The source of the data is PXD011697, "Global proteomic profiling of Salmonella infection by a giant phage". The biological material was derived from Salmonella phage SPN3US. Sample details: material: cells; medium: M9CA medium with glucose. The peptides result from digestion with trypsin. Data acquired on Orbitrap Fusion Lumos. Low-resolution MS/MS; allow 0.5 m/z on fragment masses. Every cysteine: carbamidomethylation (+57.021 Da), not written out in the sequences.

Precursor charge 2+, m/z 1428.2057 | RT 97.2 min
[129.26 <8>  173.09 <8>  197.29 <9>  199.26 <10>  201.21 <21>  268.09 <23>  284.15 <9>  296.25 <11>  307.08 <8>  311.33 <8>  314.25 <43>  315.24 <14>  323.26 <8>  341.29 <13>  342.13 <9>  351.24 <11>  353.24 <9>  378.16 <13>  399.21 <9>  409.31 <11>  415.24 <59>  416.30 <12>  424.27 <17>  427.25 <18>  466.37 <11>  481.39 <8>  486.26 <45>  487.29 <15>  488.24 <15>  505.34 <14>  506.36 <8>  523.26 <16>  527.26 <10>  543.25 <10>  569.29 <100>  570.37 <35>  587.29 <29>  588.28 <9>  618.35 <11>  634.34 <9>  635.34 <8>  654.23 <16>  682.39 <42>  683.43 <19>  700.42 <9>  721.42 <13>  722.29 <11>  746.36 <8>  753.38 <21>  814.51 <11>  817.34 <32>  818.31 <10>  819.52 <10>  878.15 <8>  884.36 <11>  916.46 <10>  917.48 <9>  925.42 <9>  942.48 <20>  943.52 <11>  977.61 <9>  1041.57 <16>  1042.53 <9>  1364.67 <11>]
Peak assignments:
mz,ion
341.29,y3 +GHK
488.24,y4 +M(ox)
746.36,y6 +EE
817.34,y7 +A
916.46,y8 +V
415.24,b4
486.26,b5 +A
587.29,b6 +T
700.42,b7 +I
814.51,b8 +N
942.48,b9 +Q
1041.57,b10 +V
323.26,y3-18
569.29,b6-18
682.39,b7-18
925.42,b9-17
284.15,y2 or b3
416.30,b4 13C
487.29,b5 13C
570.37,b6-18 13C
588.28,b6 13C
683.43,b7-18 13C
818.31,y7 13C
943.52,b9 13C
1042.53,b10 13C
Top hit: (ac)-LGAMATINQVIDQETAQLVAEEM(ox)GHK 85%
Modifications: acetylation on the N-terminus and oxidation on M23; Formula: C120H199N33O43S2; Bond coverage: 12 of 25; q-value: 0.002; Order not shown by the fragments: L1-M4, I11-L18, G24-K26